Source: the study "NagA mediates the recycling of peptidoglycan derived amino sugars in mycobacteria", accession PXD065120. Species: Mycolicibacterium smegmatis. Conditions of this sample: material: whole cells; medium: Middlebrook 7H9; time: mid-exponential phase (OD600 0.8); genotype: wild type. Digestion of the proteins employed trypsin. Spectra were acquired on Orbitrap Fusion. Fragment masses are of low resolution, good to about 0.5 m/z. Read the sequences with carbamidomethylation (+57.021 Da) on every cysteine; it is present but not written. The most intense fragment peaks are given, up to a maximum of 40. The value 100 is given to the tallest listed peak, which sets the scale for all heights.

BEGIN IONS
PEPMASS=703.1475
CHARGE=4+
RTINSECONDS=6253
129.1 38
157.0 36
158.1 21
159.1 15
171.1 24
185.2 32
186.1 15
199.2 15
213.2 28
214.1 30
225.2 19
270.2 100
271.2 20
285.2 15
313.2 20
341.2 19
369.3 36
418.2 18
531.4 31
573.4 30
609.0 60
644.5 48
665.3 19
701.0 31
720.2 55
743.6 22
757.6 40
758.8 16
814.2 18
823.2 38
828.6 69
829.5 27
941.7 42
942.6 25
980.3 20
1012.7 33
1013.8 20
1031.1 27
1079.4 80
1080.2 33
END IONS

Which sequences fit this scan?
GVLVVNAPTSNIHSAAEHAIALLLATAR
Conf.: 0.99
Competing matches: n/a

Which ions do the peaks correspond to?
270.2 (b3); 1079.4 (y21(2+)); 828.6 (y8); 644.5 (y6); 941.7 (y9); 757.6 (y7); 129.1 (a2); 823.2 (y16(2+)); 157.0 (b2 or y1-H2O); 369.3 (b4); 1012.7 (y10); 531.4 (y5); 829.5 (y8 iso1); 942.6 (y9 iso1); 743.6 (y22(3+)); 980.3 (y19(2+)); 1013.8 (y10 iso1); 341.2 (a4); 418.2 (y4); 814.2 (y16-H2O(2+)); 758.8 (y7 iso1)

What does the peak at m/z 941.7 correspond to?
m/z 941.7 is assigned as y9, that is, the last 9 residues (IALLLATAR), charge 1+.